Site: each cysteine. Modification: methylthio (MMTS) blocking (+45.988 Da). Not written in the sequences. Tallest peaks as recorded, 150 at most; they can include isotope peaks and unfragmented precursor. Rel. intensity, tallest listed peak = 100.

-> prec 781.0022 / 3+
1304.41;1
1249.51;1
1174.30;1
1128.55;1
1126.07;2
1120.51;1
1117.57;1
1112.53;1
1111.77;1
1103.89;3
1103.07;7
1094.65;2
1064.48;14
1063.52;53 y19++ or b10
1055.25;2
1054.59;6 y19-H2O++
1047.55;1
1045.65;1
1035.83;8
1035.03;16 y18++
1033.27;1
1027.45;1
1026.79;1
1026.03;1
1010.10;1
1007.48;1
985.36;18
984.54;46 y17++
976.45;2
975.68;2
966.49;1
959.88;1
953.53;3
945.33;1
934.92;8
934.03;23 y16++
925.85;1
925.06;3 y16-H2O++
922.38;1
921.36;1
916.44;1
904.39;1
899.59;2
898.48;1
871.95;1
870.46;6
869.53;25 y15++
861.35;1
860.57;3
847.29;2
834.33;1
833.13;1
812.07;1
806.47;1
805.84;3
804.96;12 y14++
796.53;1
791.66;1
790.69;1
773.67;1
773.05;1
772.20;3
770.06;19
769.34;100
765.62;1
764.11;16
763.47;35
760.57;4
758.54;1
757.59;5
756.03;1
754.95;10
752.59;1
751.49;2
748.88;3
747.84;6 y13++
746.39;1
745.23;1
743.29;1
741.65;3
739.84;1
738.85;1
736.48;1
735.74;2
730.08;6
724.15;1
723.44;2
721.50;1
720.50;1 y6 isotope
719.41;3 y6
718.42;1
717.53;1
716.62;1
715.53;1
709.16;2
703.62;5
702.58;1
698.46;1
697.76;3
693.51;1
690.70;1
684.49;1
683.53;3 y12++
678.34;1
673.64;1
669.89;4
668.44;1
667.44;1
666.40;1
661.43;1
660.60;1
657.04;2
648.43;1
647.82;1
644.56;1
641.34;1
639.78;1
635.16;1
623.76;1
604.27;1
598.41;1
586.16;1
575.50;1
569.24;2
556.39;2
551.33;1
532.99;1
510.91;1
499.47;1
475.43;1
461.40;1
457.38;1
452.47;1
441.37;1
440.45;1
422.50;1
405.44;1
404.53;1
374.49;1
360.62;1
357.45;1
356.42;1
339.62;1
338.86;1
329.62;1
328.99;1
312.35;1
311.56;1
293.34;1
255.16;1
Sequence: TNGTTEENESEEVSDACPVKR - near certain, 99%
PTMs: only the fixed ones | Elemental formula: C91H149N27O41S2 | Monoisotopic mass: 2339.9846 Da | Precursor mass error: +0.1 ppm | Explained intensity: 33% | Cleavages seen: 8 of 20 | Order not shown by the fragments: T1-G3, S10-D15, A16-R21

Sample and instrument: Source species: Bemisia tabaci. Recorded for this sample: material: whole adult insects; medium: cotton seedlings. Enzyme: trypsin. Instrument used: LTQ Orbitrap Velos. Fragments were measured at unit resolution, so match them within 0.5 m/z.